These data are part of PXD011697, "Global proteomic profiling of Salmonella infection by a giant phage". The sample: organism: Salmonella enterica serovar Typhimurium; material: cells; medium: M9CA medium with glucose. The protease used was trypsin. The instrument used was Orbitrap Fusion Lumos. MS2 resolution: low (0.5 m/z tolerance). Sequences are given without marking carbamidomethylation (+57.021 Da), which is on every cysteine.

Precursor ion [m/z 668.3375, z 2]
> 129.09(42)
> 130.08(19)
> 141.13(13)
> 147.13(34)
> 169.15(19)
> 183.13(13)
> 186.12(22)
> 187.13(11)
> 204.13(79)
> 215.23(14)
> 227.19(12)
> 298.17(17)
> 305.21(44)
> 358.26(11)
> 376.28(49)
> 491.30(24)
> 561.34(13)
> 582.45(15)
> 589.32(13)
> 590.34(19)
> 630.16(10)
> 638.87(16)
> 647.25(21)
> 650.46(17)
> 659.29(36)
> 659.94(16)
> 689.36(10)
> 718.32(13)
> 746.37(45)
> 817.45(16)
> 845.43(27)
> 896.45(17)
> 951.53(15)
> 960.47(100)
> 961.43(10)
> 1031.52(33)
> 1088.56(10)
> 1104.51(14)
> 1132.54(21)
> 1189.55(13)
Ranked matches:
  [+26.0157]-RDWYVVDATGK, medium
Neutral mass: 1334.660 Da
What each peak is:
> 129.09(42) <y1-18>
> 130.08(19) <unassigned>
> 141.13(13) <unassigned>
> 147.13(34) <y1>
> 169.15(19) <unassigned>
> 183.13(13) <b1>
> 186.12(22) <y2-18>
> 187.13(11) <unassigned>
> 204.13(79) <y2>
> 215.23(14) <unassigned>
> 227.19(12) <unassigned>
> 298.17(17) <b2>
> 305.21(44) <y3>
> 358.26(11) <y4-18>
> 376.28(49) <y4>
> 491.30(24) <y5>
> 561.34(13) <unassigned>
> 582.45(15) <unassigned>
> 589.32(13) <unassigned>
> 590.34(19) <y6>
> 630.16(10) <b4-17>
> 638.87(16) <unassigned>
> 647.25(21) <b4>
> 650.46(17) <unassigned>
> 659.29(36) <precursor-18(2+)>
> 659.94(16) <unassigned>
> 689.36(10) <y7>
> 718.32(13) <unassigned>
> 746.37(45) <b5>
> 817.45(16) <a6>
> 845.43(27) <b6>
> 896.45(17) <unassigned>
> 951.53(15) <unassigned>
> 960.47(100) <b7>
> 961.43(10) <b7 13C>
> 1031.52(33) <b8>
> 1088.56(10) <unassigned>
> 1104.51(14) <unassigned>
> 1132.54(21) <b9>
> 1189.55(13) <b10>